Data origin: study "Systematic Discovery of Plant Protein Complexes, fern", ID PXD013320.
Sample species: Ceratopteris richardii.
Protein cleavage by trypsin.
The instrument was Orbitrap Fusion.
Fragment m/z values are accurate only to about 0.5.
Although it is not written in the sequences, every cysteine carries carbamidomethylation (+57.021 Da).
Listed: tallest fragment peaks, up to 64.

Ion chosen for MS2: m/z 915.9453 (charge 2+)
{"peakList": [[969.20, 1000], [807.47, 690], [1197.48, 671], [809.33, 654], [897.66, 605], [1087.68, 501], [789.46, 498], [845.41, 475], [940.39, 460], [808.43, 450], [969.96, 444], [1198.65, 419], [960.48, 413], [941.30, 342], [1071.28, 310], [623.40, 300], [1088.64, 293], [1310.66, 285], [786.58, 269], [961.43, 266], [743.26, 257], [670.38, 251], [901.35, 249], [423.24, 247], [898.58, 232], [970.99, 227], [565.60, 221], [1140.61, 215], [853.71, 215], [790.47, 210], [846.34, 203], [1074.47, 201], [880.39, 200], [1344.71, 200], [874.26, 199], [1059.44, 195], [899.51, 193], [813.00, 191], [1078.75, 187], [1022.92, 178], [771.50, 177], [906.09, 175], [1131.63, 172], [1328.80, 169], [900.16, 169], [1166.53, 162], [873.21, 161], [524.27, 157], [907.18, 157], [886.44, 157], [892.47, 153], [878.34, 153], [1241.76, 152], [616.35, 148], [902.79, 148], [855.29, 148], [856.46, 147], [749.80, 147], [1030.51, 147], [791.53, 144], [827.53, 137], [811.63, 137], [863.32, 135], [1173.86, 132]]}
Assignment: TGNTFLGSLMWVDYAR
Conf.: high
Other candidates: none
Calculated monoisotopic mass: 1829.8771 Da; Precursor mass error: -0.6 ppm; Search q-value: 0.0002; Observed mass: 1829.876 Da; Residues the ladder does not order: T1-F5, S8-L9, D13-R16
Marked peaks:
- y10, 1197.48
- y6, 809.33
- y7, 940.39
- y10 13C, 1198.65
- y7 13C, 941.30
- y5, 623.40
- y11, 1310.66
- y9, 1140.61
- y4, 524.27
- b6-H2O, 616.35